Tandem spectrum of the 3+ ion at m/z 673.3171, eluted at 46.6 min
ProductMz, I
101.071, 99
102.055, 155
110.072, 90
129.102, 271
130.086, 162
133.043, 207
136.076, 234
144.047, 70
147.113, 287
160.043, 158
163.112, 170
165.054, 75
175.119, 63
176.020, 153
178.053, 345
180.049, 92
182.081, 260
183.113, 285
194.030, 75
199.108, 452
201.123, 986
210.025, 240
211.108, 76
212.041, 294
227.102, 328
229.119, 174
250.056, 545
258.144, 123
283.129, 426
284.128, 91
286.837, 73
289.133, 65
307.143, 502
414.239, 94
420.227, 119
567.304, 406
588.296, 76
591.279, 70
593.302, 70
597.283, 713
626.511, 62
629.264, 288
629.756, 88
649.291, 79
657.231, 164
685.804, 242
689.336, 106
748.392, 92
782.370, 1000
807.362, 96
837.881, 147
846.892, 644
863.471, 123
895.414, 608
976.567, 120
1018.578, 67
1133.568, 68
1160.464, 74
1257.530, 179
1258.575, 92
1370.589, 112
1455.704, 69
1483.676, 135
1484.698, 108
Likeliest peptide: EVPEGEEDDRISELLC[+57.0215]K
Chance of being right: 99%
PTMs: carbamidomethylation on C16 | Molecular formula: C83H136N22O34S | Monoisotopic mass: 2016.9310 Da | Error: -0.8 ppm | Neutral mass: 2016.929 Da
Fragment ions:
a1	102.055
y1-H2O	129.102
y1-NH3	130.086
immonium C(cam)	133.043
y1	147.113
a2	201.123
b2-H2O	211.108
b2	229.119
y2-H2O	289.133
y2	307.143
y3	420.227
y9++	567.304
y15+++	597.283
y11++	689.336
y13++	782.370
y14-H2O++	837.881
y14++	846.892
y15++	895.414
y8	1018.578

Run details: Proteolytic enzyme: trypsin. MS2 spectra: HCD, acquired on Q Exactive.